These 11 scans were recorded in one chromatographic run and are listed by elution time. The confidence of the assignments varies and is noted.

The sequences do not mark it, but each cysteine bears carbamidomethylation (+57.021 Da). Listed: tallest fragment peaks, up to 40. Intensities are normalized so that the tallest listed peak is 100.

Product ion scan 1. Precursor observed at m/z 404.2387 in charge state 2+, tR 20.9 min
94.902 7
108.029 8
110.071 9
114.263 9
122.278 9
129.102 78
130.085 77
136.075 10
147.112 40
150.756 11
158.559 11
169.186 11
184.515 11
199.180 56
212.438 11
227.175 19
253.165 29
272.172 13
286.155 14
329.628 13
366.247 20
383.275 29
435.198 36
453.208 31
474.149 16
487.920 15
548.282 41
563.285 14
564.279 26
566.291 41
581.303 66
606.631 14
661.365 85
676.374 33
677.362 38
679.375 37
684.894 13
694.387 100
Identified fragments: no ion series assigned
Possible sequences: unknown

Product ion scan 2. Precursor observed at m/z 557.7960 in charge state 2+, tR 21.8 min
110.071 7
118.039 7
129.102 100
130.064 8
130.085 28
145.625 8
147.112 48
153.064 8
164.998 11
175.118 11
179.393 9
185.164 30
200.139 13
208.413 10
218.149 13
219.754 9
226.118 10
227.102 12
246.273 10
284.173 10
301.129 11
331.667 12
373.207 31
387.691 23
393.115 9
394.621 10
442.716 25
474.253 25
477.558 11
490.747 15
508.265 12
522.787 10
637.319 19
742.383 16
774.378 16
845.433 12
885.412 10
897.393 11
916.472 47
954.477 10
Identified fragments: y1+ +K (147.112); y3+ +PE (373.207); y4+ +T (474.253); y5+ +Y (637.319); y6+ +H (774.378); y6++ (387.691); y8++ +LQ (508.265); b6+ (742.383); y1-H2O+ (129.102); y1-NH3+ (130.085); y7-NH3+ (885.412); y7-H2O++ (442.716); a2+ (185.164); int(PE) (227.102); int(HY) (301.129); Imm-H (110.071)
Possible sequences:
1. VLQHYTPEK: 0.95
Intensity explained: 59%; Source protein: ATP-binding protein (Fjoh_3535, A5FE16)

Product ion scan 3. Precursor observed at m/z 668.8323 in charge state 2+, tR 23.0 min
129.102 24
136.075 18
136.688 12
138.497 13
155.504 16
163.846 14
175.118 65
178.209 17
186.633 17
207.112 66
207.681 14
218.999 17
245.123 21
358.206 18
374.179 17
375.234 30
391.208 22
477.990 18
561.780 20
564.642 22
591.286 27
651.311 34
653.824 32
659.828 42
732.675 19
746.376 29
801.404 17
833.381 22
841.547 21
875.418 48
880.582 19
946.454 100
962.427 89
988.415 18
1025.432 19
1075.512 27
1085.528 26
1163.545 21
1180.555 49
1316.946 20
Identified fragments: no ion series assigned
Possible sequences: not identified

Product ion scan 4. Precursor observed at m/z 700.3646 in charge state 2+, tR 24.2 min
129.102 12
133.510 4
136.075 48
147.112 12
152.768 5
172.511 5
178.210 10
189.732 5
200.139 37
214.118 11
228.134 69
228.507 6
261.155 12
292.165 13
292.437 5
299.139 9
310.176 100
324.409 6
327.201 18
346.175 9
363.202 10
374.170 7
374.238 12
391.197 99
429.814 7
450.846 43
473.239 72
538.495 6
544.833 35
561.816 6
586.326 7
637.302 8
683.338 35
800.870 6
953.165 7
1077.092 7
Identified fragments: no ion series assigned
Possible sequences: unassigned

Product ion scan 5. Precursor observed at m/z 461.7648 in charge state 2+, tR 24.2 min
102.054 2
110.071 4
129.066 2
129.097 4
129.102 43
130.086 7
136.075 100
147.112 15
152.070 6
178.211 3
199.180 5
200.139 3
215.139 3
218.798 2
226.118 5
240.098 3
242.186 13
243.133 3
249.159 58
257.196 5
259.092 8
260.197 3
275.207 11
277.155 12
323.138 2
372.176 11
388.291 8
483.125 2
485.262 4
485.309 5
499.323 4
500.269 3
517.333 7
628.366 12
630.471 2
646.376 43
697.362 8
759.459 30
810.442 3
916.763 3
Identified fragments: y1+ +K (147.112); y2+ +K (275.207); y3+ +L (388.291); y4+ +E (517.333); y5+ +E (646.376); y6+ +L (759.459); b2+ +YL (277.155); y1-H2O+ (129.102); y1-NH3+ (130.086); y2-H2O+ (257.196); y4-H2O+ (499.323); y5-H2O+ (628.366); a2+ (249.159); int(LE-CO) (215.139); int(LK) (242.186); int(LE) (243.133); int(EE) (259.092); int(LEE) (372.176); int(LEEL) (485.262); int(EELK) (500.269); Imm-E (102.054); Imm-Y (136.075)
Possible sequences:
1. YLEELKK: 0.98
Intensity explained: 86%

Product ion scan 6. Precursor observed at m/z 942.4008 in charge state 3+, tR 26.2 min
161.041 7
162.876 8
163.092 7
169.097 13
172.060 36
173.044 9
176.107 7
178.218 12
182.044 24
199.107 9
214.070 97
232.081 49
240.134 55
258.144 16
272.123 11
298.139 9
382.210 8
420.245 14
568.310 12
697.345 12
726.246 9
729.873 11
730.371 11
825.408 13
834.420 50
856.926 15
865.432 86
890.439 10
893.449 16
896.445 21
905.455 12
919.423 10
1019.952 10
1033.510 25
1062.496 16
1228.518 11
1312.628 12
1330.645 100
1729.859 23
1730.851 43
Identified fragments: no ion series assigned
Possible sequences: none found

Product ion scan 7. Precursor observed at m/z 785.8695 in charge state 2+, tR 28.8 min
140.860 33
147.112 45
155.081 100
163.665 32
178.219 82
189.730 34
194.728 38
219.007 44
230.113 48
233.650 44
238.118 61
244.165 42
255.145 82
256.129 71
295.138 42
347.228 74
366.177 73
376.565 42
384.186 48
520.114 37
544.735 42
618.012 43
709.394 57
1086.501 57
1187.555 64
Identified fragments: no ion series assigned
Possible sequences: no confident match

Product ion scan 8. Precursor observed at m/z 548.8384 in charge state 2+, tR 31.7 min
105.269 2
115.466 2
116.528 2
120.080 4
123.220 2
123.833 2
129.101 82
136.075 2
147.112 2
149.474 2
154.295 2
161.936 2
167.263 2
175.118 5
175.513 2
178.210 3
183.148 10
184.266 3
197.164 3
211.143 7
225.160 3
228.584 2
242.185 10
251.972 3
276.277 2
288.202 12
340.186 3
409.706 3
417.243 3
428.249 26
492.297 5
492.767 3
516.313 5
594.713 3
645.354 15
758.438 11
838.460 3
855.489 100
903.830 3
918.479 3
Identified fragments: y1+ +R (175.118); y2+ +I (288.202); y5+ +IED (645.354); y6+ +I (758.438); y8++ +PK (492.297); b2+ +LP (211.143); a2+ (183.148)
Possible sequences:
1. LPKIIEDIR: 0.90
Intensity explained: 18%; Source protein: FAD dependent oxidoreductase (Fjoh_0279, A5FNA2)

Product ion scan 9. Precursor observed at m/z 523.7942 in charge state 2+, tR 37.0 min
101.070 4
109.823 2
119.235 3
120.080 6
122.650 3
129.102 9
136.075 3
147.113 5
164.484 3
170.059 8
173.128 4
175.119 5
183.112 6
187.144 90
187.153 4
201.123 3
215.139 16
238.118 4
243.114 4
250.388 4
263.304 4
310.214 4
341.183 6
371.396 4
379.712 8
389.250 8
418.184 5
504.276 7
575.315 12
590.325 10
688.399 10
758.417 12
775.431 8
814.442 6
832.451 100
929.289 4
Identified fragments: y1+ +K (147.113); y3+ +KN (389.250); y5+ +EG (575.315); y7+ +LS (775.431); b2+ +LS (201.123); y1-H2O+ (129.102); b2-H2O+ (183.112); a2+ (173.128)
Possible sequences:
1. LSALSEGKNK: 0.60
2. LSASLEGKNK: 0.10
These differ by one swap of neighbours.

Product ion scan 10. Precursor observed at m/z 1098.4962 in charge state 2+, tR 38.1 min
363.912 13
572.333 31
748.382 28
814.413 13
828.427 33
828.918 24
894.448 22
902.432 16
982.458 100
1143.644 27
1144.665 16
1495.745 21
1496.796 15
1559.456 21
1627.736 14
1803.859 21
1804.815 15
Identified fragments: no ion series assigned
Possible sequences: none found

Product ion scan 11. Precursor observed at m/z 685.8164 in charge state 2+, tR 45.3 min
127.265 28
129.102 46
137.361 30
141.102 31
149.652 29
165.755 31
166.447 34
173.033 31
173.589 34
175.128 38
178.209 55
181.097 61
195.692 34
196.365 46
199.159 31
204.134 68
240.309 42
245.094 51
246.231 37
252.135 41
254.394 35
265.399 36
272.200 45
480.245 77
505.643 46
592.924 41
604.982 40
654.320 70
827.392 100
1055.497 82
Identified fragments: no ion series assigned
Possible sequences: no confident match

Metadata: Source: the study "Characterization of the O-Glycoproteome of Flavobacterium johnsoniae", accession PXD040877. Organism: Flavobacterium johnsoniae UW101. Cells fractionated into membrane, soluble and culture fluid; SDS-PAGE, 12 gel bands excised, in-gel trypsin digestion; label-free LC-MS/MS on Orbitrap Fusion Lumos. Sample conditions: strain: UW101; extract: SDS-PAGE gel bands, trypsin digest. Enzyme: trypsin. Which instrument? Orbitrap Fusion Lumos.